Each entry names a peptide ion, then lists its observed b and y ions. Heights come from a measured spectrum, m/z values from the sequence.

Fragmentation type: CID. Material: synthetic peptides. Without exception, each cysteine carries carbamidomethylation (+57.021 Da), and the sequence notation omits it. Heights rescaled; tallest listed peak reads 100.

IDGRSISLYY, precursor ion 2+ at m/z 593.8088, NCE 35
182.081,16 [y1]
229.118,5 [b2]
265.140,1 [b5²⁺]
286.140,1 [b3]
345.145,77 [y2]
365.198,3 [b7²⁺]
421.740,3 [b8²⁺]
442.241,4 [b4]
451.243,2 [y7²⁺]
458.229,6 [y3]
479.753,2 [y8²⁺]
503.272,68 [b9²⁺]
529.273,4 [b5]
537.267,3 [y9²⁺]
545.261,13 [y4]
642.357,27 [b6]
658.345,2 [y5]
729.389,17 [b7]
745.377,1 [y6]
842.473,100 [b8]
901.478,1 [y7]
958.499,9 [y8]
1005.536,57 [b9]
1073.526,3 [y9]

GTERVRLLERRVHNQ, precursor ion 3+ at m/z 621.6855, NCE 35
249.127,1 [y4²⁺]
261.119,6 [y2]
272.148,1 [b5²⁺]
288.119,1 [b3]
327.178,1 [y5²⁺]
350.198,10 [b6²⁺]
398.178,12 [y3]
405.228,67 [y6²⁺]
406.741,5 [b7²⁺]
444.220,6 [b4]
463.283,18 [b8²⁺]
469.749,6 [y7²⁺]
497.247,10 [y4]
526.291,100 [y8²⁺]
527.804,28 [b9²⁺]
543.289,9 [b5]
582.833,23 [y9²⁺]
605.854,9 [b10²⁺]
653.348,16 [y5]
660.884,4 [y10²⁺]
683.905,16 [b11²⁺]
699.390,5 [b6]
710.418,16 [y11²⁺]
733.439,8 [b12²⁺]
788.469,1 [y12²⁺]
801.969,4 [b13²⁺]
809.449,18 [y6]
812.474,1 [b7]
858.990,13 [b14²⁺]
903.514,2 [y14²⁺]
925.558,8 [b8]
938.492,1 [y7]
1051.576,1 [y8]
1054.600,13 [b9]
1164.660,1 [y9]
1210.702,1 [b10]

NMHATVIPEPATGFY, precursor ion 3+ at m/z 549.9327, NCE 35
182.081,5 [y1]
192.078,1 [b3²⁺]
246.091,1 [b2]
278.121,1 [b5²⁺]
327.655,4 [b6²⁺]
329.150,2 [y2]
384.197,73 [b7²⁺]
386.171,2 [y3]
432.723,33 [b8²⁺]
454.187,2 [b4]
487.219,4 [y4]
497.245,24 [b9²⁺]
555.234,1 [b5]
558.256,1 [y5]
581.290,1 [b11²⁺]
654.303,58 [b6]
655.309,26 [y6]
660.324,2 [b13²⁺]
733.858,21 [b14²⁺]
767.374,100 [y14²⁺]
767.387,100 [b7]
784.351,1 [y7]
864.440,22 [b8]
881.404,69 [y8]
993.482,1 [b9]
994.488,5 [y9]

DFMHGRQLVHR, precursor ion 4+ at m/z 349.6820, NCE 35
156.593,1 [y2²⁺]
175.119,6 [y1]
175.448,6 [y4³⁺]
206.127,1 [y3²⁺]
218.134,1 [y5³⁺]
248.780,1 [b6³⁺]
262.669,1 [y4²⁺]
263.103,5 [b2]
266.105,1 [b4²⁺]
270.168,1 [y6³⁺]
289.175,5 [y7³⁺]
291.466,1 [b7³⁺]
312.178,8 [y2]
326.698,1 [y5²⁺]
329.161,3 [b8³⁺]
334.862,43 [y8³⁺]
362.183,1 [b9³⁺]
372.666,6 [b6²⁺]
378.542,100 [y9³⁺]
394.143,1 [b3]
407.870,2 [b10³⁺]
411.246,2 [y3]
427.565,11 [y10³⁺]
433.259,7 [y7²⁺]
493.237,4 [b8²⁺]
501.789,5 [y8²⁺]
524.330,1 [y4]
531.202,1 [b4]
542.771,1 [b9²⁺]
567.309,1 [y9²⁺]
588.224,1 [b5]
611.301,1 [b10²⁺]
652.389,1 [y5]
744.325,1 [b6]

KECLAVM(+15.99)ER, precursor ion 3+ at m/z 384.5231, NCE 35
175.119,2 [y1]
209.591,1 [b3²⁺]
226.102,8 [y3²⁺]
258.145,1 [b2]
266.133,17 [b4²⁺]
275.636,39 [y4²⁺]
301.652,100 [b5²⁺]
304.162,14 [y2]
311.155,15 [y5²⁺]
351.186,44 [b6²⁺]
367.697,5 [y6²⁺]
418.175,12 [b3]
424.704,21 [b7²⁺]
451.197,95 [y3]
489.225,4 [b8²⁺]
531.260,53 [b4]
550.265,98 [y4]
602.297,69 [b5]
621.302,11 [y5]
701.365,5 [b6]
848.400,1 [b7]
894.417,1 [y7]

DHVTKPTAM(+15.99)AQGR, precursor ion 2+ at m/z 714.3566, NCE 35
253.093,37 [b2]
352.162,72 [b3]
360.199,8 [y3]
425.725,2 [b8²⁺]
431.236,2 [y4]
453.209,23 [b4]
488.256,3 [y9²⁺]
578.271,3 [y5]
581.304,20 [b5]
588.314,4 [y11²⁺]
598.790,7 [b11²⁺]
627.301,2 [b12²⁺]
649.309,5 [y6]
656.843,44 [y12²⁺]
750.356,13 [y7]
847.409,100 [y8]
975.504,11 [y9]
1076.552,57 [y10]

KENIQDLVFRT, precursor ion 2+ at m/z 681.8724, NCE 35
258.145,6 [b2]
276.167,8 [y2]
307.169,1 [b5²⁺]
318.197,1 [y5²⁺]
364.682,1 [b6²⁺]
372.188,3 [b3]
421.224,2 [b7²⁺]
423.235,36 [y3]
485.272,12 [b4]
496.282,1 [y8²⁺]
522.303,34 [y4]
544.293,1 [b9²⁺]
553.304,1 [y9²⁺]
613.330,17 [b5]
622.343,96 [b10²⁺]
635.388,100 [y5]
728.357,57 [b6]
750.414,57 [y6]
841.441,13 [b7]
878.473,93 [y7]
940.510,25 [b8]
991.557,26 [y8]
1087.578,12 [b9]
1105.600,68 [y9]
1234.643,66 [y10]

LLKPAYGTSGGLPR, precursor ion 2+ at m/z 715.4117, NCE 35
227.175,2 [b2]
272.172,2 [y2]
344.193,1 [y7²⁺]
355.270,2 [b3]
372.226,1 [b7²⁺]
385.256,1 [y3]
442.277,1 [y4]
452.323,1 [b4]
454.235,1 [y9²⁺]
466.266,1 [b9²⁺]
499.299,3 [y5]
523.287,2 [b11²⁺]
523.360,2 [b5]
538.280,6 [y11²⁺]
579.830,2 [b12²⁺]
586.331,4 [y6]
602.328,34 [y12²⁺]
628.356,3 [b13²⁺]
658.870,4 [y13²⁺]
686.424,8 [b6]
687.378,8 [y7]
743.445,1 [b7]
744.400,11 [y8]
844.493,1 [b8]
907.463,5 [y9]
931.525,2 [b9]
978.500,2 [y10]
988.546,1 [b10]
1045.568,1 [b11]
1075.553,100 [y11]
1158.652,3 [b12]
1203.648,3 [y12]
1255.704,2 [b13]
1316.732,1 [y13]

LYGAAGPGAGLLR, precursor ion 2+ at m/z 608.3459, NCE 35
175.119,1 [y1]
277.155,12 [b2]
288.203,3 [y2]
334.176,18 [b3]
342.214,3 [y7²⁺]
401.287,2 [y3]
405.213,17 [b4]
406.243,5 [y9²⁺]
441.761,1 [y10²⁺]
458.309,15 [y4]
470.272,22 [y11²⁺]
476.250,31 [b5]
529.346,3 [y5]
533.272,25 [b6]
551.804,15 [y12²⁺]
586.367,4 [y6]
630.325,2 [b7]
683.420,50 [y7]
687.346,2 [b8]
740.441,100 [y8]
758.383,7 [b9]
811.478,60 [y9]
815.405,1 [b10]
882.516,6 [y10]
928.489,4 [b11]
939.537,55 [y11]
1041.573,5 [b12]
1102.600,1 [y12]